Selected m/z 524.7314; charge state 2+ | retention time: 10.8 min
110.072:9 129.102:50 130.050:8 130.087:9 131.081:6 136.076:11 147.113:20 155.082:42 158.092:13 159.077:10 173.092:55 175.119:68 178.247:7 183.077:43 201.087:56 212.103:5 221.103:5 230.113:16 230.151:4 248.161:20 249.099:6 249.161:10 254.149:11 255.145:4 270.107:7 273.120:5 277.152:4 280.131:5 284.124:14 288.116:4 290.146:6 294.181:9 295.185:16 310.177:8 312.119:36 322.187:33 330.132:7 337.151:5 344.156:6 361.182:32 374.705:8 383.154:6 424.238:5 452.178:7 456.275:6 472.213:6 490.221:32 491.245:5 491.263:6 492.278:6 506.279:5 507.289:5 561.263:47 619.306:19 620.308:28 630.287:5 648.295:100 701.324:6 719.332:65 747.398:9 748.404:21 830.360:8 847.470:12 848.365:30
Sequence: EAEASAEADR (99%)
Molecular formula: C40H65N13O20
Calculated mass: 1047.4469 Da
Error: +1.3 ppm
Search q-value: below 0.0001
Residues whose order the peaks leave open: E1-A2
Fragment assignments: y1+ 175.119, y2+ 290.146, y3+ 361.182, y4+ 490.221, y5+ 561.263, y6+ 648.295, y7+ 719.332, b2+ 201.087, b3+ 330.132, y1-NH3+ 158.092, y2-NH3+ 273.120, y3-NH3+ 344.156, y4-H2O+ 472.213, y6-H2O+ 630.287, y7-H2O+ 701.324, y8-H2O+ 830.360, b2-H2O+ 183.077, b3-H2O+ 312.119, b4-H2O+ 383.154, a2+ 173.092, int AS-CO 131.081, int AS 159.077, int ASA-H2O 212.103, int ASA 230.113

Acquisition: The analysed material came from Moorella thermoacetica ATCC 39073. Conditions of this sample: strain: ATCC 39073. The enzyme used for digestion was trypsin. Instrument: Orbitrap Fusion Lumos; fragmentation: HCD.